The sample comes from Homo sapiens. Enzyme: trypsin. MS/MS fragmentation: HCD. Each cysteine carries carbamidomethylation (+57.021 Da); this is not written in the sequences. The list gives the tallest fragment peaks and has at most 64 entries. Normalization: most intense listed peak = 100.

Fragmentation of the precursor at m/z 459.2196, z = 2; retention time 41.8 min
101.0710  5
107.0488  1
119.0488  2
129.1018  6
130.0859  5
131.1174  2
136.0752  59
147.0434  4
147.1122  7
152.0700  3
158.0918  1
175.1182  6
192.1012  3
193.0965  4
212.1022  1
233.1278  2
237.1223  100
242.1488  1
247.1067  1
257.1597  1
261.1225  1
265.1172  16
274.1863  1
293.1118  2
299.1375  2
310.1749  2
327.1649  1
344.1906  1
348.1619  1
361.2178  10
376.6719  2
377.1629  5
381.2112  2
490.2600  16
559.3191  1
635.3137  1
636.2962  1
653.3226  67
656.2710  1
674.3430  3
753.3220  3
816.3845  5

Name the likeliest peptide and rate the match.
TYYESVR
Chance of being right: 99%
Alternatives: none

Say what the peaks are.
- imm(Y), 136.0752
- y1-17, 158.0918
- y1, 175.1182
- a2, 237.1223
- b2-18, 247.1067
- y2-17, 257.1597
- b2, 265.1172
- y2, 274.1863
- int. YE, 293.1118
- y5(2+), 327.1649
- y3-17, 344.1906
- y3, 361.2178
- y4, 490.2600
- y5-18, 635.3137
- y5-17, 636.2962
- y5, 653.3226
- y6, 816.3845

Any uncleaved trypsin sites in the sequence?
No, none.

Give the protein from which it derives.
Msx2-interacting protein (SPEN, Q96T58), residues 631 to 637.

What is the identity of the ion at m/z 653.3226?
Peak at m/z 653.3226, assigned y5: the last 5 residues (YESVR), charge 1+.

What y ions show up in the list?
y1, y2, y3, y4, y5 and y6.